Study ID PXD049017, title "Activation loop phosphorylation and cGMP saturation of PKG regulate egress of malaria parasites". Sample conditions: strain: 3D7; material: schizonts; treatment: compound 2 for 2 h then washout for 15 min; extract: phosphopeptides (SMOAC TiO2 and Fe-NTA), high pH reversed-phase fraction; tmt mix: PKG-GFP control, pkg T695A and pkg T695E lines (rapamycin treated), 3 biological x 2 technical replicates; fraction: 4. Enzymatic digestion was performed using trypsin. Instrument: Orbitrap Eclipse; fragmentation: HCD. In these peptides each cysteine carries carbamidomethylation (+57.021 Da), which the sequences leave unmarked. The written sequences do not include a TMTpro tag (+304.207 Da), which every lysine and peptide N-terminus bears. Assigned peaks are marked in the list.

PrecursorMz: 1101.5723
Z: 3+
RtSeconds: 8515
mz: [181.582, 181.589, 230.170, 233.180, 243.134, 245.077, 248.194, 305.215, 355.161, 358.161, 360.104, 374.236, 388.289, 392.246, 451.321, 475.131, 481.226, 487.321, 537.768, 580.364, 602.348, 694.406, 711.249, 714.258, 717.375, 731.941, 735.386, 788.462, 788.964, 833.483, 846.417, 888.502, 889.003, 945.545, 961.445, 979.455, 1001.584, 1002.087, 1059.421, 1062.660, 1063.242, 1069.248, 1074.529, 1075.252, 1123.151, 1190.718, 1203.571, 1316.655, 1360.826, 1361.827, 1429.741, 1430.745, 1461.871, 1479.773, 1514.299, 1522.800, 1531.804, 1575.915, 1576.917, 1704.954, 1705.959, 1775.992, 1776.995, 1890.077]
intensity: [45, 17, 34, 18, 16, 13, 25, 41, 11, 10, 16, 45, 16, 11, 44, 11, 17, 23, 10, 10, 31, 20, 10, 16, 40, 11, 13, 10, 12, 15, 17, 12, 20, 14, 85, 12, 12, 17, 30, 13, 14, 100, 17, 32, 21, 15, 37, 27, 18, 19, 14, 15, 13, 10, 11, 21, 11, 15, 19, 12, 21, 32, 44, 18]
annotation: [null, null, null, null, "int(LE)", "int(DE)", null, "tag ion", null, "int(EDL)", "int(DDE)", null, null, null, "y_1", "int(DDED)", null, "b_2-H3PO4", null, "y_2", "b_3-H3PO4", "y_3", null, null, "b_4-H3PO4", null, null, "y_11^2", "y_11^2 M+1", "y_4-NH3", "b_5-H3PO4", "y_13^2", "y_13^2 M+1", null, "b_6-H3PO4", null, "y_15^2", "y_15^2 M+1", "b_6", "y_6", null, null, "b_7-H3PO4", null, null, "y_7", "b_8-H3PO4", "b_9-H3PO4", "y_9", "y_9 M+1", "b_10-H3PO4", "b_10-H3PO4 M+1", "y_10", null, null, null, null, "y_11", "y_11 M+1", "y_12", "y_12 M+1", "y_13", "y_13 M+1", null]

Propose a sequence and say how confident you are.
S(ph)LDDEDLELIAENTGIQVIRNEK, probability 0.99

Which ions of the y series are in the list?
y1, y2, y3, y6, y7, y9, y10, y11, y12, y13 and y15.